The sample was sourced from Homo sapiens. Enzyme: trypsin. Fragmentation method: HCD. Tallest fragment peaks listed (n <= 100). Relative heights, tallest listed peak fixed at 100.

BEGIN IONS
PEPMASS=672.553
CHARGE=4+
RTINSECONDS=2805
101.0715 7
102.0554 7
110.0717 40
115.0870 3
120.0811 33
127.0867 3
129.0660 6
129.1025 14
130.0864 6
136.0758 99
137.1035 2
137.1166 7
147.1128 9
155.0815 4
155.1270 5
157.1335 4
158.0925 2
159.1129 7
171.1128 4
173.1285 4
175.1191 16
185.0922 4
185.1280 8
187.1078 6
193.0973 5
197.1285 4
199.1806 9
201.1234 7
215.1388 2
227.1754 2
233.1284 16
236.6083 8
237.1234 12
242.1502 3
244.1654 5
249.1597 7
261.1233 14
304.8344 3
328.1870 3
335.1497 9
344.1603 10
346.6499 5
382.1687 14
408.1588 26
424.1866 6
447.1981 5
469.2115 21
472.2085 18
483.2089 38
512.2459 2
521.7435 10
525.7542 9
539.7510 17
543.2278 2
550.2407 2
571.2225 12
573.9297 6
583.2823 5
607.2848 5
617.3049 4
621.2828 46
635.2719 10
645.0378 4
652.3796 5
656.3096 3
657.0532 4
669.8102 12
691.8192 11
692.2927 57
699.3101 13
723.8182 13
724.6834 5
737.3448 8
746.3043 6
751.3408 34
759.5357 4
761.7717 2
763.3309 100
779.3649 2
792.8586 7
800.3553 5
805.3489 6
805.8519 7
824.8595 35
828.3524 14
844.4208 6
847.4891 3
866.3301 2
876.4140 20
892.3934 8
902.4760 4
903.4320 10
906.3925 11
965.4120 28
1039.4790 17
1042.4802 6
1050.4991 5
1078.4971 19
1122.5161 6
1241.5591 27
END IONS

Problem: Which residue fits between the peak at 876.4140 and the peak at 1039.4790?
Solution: The gap equals 163.0650 and corresponds to tyrosine (Y), which has a residue mass of 163.0633.

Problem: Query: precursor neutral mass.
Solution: 2686.183 Da, the result of (m/z minus 1.00728) times 4.

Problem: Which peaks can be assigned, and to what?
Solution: 175.1191 y1, 335.1497 y2, 472.2085 y3, 236.6083 y3^2+, 635.2719 y4, 692.2927 y5, 346.6499 y5^2+, 763.3309 y6, 382.1687 y6^2+, 876.4140 y7, 1039.4790 y8, 723.8182 y11^2+, 805.3489 y12^2+, 699.3101 b5, 828.3524 b6, 965.4120 b7, 483.2089 b7^2+, 1078.4971 b8, 539.7510 b8^2+, 1241.5591 b9, 621.2828 b9^2+, 669.8102 b10^2+, 751.3408 b11^2+, 824.8595 b12^2+, 550.2407 b12^3+, 906.3925 b13^2+, 158.0925 y1-NH3, 746.3043 y6-NH3, 1122.5161 y9-CH4SO, 691.8192 y11-CH4SO^2+, 237.1234 a2, 800.3553 a6, 1050.4991 a8, 101.0715 internal-AG-CO, 129.0660 internal-AG, 157.1335 internal-LA-CO, 185.1280 internal-LA, 233.1284 internal-YP-CO, 242.1502 internal-LAG, 261.1233 internal-YP, 408.1588 internal-PYM(ox), 424.1866 internal-YPY, 571.2225 internal-YPYM(ox), 102.0554 E immonium, 110.0717 H immonium, 136.0758 Y immonium, 805.8519 y12^2+ iso1

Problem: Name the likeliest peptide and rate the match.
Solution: TYYRDEHIYPYM(ox)YLAGYHC(cam)R
Est. probability: 99%
Alternative assignments: none

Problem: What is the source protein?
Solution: Menin (MEN1, O00255), residues 311 to 330.

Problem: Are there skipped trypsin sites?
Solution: 1, on the C-terminal side of R4.